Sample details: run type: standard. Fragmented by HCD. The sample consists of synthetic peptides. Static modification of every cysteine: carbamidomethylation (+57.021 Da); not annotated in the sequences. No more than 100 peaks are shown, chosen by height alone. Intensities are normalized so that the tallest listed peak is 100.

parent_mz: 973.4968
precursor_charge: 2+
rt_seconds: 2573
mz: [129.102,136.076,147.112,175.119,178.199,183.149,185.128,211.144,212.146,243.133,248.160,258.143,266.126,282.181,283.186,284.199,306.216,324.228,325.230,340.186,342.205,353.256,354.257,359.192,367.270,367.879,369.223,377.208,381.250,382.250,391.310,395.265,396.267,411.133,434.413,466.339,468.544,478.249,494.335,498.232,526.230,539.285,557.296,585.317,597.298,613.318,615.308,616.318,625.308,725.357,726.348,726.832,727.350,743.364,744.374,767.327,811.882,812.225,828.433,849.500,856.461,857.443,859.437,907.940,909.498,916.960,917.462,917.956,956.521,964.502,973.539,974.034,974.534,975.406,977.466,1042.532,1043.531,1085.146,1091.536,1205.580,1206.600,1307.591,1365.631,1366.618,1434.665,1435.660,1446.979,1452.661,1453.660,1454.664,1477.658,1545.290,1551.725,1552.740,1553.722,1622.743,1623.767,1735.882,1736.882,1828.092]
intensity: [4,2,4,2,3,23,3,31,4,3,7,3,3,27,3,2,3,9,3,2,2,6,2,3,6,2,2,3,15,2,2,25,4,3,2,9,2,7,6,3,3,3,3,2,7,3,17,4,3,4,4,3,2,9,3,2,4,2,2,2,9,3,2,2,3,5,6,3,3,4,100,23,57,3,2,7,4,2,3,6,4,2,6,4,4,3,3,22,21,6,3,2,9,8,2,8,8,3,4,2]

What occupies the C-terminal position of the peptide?
K (lysine).

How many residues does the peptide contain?
Residue count: 16.

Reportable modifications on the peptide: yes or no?
No modifications to list.

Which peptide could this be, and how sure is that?
LPIAVSCYWLQHTETK
Posterior probability: 0.99

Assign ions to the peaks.
y1+ +K	147.11
y2+ +T	248.16
y3+ +E	377.21
y4+ +T	478.25
y5+ +H	615.31
y6+ +Q	743.36
y7+ +L	856.46
y8+ +W	1042.53
y9+ +Y	1205.58
y10+ +C	1365.63
y11+ +S	1452.66
y11++	726.83
y12+ +V	1551.73
y13+ +A	1622.74
y13++	811.88
y15++ +PI	916.96
b2+ +LP	211.14
b3+ +I	324.23
b4+ +A	395.27
b5+ +V	494.34
y1-H2O+	129.10
y3-H2O+	359.19
y5-H2O+	597.30
y6-H2O+	725.36
y6-NH3+	726.35
y11-H2O+	1434.67
y14-H2O++	859.44
y15-H2O++	907.94
b3-H2O+	306.22
a2+	183.15
a4+	367.27
a5+	466.34
p-H2O++	964.50
internal IA	185.13
internal AVS	258.14
internal QH	266.13
internal PIA	282.18
internal IAV	284.20
internal PIAV	381.25
internal SCY	411.13
Y immonium	136.08
b2+ M+1	212.15
internal PIA M+1	283.19
b3+ M+1	325.23
internal PIAV M+1	382.25
b4+ M+1	396.27
y6-NH3+ M+1	727.35
y6+ M+1	744.37
y15++ M+1	917.46
y15++ M+2	917.96
y8+ M+1	1043.53
y11-H2O+ M+1	1435.66
y11+ M+1	1453.66
y11+ M+2	1454.66
y12+ M+1	1552.74

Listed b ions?
b2, b3, b4 and b5.

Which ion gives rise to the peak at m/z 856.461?
At m/z 856.461 the ion is y7+, which denotes the last 7 residues (LQHTETK), charge 1+.